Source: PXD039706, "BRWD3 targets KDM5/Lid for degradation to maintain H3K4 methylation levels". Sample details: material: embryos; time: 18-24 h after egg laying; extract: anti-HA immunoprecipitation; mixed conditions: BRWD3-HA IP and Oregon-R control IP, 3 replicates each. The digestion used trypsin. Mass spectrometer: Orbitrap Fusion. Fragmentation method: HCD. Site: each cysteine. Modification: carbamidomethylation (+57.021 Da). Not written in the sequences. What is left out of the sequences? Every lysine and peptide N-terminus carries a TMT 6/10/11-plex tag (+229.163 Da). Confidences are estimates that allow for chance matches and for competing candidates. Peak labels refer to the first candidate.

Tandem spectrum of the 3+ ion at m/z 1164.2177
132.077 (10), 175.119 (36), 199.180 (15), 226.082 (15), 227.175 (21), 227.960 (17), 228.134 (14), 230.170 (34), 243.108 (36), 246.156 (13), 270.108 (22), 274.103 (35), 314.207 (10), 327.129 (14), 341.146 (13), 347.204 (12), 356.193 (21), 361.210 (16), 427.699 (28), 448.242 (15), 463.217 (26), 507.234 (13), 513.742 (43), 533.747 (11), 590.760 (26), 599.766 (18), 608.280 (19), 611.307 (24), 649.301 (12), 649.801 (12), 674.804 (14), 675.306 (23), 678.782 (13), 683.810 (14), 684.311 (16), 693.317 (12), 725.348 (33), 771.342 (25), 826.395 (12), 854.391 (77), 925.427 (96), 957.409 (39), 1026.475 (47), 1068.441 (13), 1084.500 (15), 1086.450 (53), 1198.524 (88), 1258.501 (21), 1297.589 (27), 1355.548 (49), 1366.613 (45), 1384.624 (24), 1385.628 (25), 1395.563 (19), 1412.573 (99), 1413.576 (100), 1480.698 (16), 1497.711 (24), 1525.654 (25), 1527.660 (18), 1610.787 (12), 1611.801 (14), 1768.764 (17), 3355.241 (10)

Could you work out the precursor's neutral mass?
In daltons, 3489.631, from (m/z − 1.00728) × 3.

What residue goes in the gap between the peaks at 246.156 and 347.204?
With a residue mass of 101.048, threonine (T) matches the gap of 101.048.

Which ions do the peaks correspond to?
y_1 +R 175.119
y_2 +A 246.156
y_3 +T 347.204
y_4 +C 507.234
y_5 +T 608.280
y_6 +Y 771.342
y_8 +GE 957.409
y_9 +E 1086.450
y_11 +GD 1258.501
y_12 +P 1355.548
y_13 +G 1412.573
y_14 +I 1525.654
b_1 +M 361.210
b_2 +S 448.242
b_3 +Y 611.307
b_4 +N 725.348
b_5 +E 854.391
b_6 +A 925.427
b_7 +T 1026.475
b_9 +GD 1198.524
b_10 +V 1297.589
b_11 +S 1384.624
b_12 +L 1497.711
b_13 +L 1610.787
y_9-H2O 1068.441
b_11-H2O 1366.613
a_5 826.395
int. LL-CO 199.180
int. LL 227.175
int. IN 228.134
int. NQ 243.108
int. PGD 270.108
int. TGD 274.103
int. SLL 314.207
int. GPGD 327.129
int. INQ 356.193
whole tag 230.170
b_11 isotope 1385.628
y_13 isotope 1413.576
b_13 isotope 1611.801

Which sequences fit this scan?
1. MSYNEATGDVSLLINQIGPGDEGEYTCTAR, 0.99